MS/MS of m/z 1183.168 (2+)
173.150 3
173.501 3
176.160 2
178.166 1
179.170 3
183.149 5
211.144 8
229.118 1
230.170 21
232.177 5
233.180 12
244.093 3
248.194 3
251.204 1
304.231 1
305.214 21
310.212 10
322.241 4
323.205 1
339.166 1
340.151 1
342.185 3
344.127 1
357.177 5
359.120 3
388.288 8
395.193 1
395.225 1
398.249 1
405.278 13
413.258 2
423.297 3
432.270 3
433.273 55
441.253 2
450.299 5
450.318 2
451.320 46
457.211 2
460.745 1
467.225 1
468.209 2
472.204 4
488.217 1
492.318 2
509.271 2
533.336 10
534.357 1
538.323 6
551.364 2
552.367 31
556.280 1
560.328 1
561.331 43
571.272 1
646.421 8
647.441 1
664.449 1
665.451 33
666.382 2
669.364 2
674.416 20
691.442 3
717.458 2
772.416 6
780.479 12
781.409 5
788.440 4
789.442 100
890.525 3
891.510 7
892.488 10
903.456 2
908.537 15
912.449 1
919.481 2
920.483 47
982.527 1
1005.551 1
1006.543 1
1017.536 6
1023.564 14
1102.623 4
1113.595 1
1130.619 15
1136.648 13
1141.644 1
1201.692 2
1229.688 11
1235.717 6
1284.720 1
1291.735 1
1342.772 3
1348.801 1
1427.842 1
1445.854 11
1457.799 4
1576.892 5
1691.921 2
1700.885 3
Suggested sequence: [+304.2071]-QQLDMPLVLDQDLTK[+304.2071]
ID confidence: 99%
Close rivals: -
Chemical formula: C92[13C]14H179N21[15N]4O32S
Monoisotopic mass: 2364.3220 Da
Share of listed intensity explained: 84%
Backbone bonds with an ion: 14 of 14
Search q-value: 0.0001
Protein's organism: Rattus norvegicus
Marked peaks: internal PL-CO at 183.149; internal PL at 211.144; internal LD at 229.118; internal DQ at 244.093; cleaved tag at 305.214; internal PLV at 310.212; internal MPL at 342.185; internal DMP at 344.127; internal QLD at 357.177; internal DQD at 359.120; a1 at 405.278; internal PLVL at 423.297; b1 at 433.273; internal MPLV at 441.253; y1 at 451.320; internal LDMP at 457.211; internal LDQD at 472.204; internal QLDM at 488.217; a2 at 533.336; y2-H2O at 534.357; internal PLVLD at 538.323; y2 at 552.367; b2 at 561.331; a3 at 646.421; y3-H2O at 647.441; y3 at 665.451; internal PLVLDQ at 666.382; b3 at 674.416; b4-NH3 at 772.416; y4 at 780.479; b4 at 789.442; y5-H2O at 890.525; y5-NH3 at 891.510; a5 at 892.488; b5-NH3 at 903.456; y5 at 908.537; b5 at 920.483; y6-H2O at 1005.551; y6-NH3 at 1006.543; b6 at 1017.536; y6 at 1023.564; a7 at 1102.623; b7-NH3 at 1113.595; b7 at 1130.619; y7 at 1136.648; a8 at 1201.692; b8 at 1229.688; y8 at 1235.717; b9 at 1342.772; y9 at 1348.801; y10-H2O at 1427.842; y10 at 1445.854; b10 at 1457.799; y11 at 1576.892; y12 at 1691.921; b12 at 1700.885

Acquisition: The material is from Rattus norvegicus. Recorded for this sample: material: whole brain. Proteolytic enzyme: trypsin. Acquisition: HCD on Orbitrap Fusion.